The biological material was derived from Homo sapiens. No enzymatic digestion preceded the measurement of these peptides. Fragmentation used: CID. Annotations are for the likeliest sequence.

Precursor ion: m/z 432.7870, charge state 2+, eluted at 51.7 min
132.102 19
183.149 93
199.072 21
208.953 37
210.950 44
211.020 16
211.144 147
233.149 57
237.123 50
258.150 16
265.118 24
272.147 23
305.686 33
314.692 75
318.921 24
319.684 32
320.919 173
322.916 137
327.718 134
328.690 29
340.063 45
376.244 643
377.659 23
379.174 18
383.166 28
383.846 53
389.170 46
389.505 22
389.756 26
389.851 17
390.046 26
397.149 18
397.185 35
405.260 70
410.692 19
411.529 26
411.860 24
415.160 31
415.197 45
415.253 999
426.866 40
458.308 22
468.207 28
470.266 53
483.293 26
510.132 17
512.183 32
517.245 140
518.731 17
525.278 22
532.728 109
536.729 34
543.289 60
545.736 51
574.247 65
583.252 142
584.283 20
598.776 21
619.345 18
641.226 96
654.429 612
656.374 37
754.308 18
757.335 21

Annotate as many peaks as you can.
376.244: y(7)++ | 654.429: y(6) | 211.144: b(2) | 327.718: y(6)++ | 183.149: a(2) | 458.308: y(4) | 132.102: y(1)

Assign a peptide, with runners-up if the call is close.
IPPVAVRL
Certainty: fairly confident
Other candidates: -

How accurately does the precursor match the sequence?
Computed m/z 432.7869, giving +0.2 ppm error.